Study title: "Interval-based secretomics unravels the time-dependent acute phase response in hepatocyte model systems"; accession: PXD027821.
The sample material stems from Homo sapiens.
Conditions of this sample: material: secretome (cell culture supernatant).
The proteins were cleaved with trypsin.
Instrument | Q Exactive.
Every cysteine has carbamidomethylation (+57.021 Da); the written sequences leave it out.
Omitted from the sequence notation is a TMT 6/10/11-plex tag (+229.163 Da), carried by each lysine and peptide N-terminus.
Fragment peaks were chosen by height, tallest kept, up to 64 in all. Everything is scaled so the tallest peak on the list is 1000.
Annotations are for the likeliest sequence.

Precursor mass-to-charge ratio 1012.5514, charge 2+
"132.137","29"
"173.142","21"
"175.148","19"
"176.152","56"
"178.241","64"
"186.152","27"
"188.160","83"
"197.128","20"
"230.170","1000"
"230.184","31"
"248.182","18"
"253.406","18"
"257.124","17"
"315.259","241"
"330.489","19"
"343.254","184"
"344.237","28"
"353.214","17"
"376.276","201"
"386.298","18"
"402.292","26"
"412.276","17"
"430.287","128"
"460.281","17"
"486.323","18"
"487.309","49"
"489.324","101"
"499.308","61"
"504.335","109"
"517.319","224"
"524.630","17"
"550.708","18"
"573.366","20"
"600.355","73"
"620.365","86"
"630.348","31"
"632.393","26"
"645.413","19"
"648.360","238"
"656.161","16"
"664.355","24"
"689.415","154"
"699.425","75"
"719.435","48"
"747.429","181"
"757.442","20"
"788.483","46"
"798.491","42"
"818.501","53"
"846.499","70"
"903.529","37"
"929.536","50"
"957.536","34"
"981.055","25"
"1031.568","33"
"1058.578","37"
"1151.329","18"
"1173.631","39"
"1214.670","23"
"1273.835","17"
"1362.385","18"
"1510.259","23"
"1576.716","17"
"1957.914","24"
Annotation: 376.276 y1 +K, 504.335 y2 +Q, 632.393 y3 +Q, 689.415 y4 +G, 788.483 y5 +V, 1031.568 y7 +EN, 343.254 b1 +I, 430.287 b2 +S, 517.319 b3 +S, 648.360 b4 +M, 747.429 b5 +V, 846.499 b6 +V, 486.323 y2-H2O, 487.309 y2-NH3, 412.276 b2-H2O, 499.308 b3-H2O, 630.348 b4-H2O, 929.536 b7-CH4SO, 1058.578 b8-CH4SO, 315.259 a1, 402.292 a2, 489.324 a3, 620.365 a4, 719.435 a5, 818.501 a6, 257.124 internal QQ, 230.170 cleaved tag
Peptide candidates:
  ISSMVVM(ox)ENVGQQK: 0.99
Modified residues: oxidation on M7
Monoisotopic mass: 2023.0848 Da
Error: +1.7 ppm
Bonds covered: 12 of 13
Neutral mass: 2023.088 Da
Order not fixed by the main ion series: E8-N9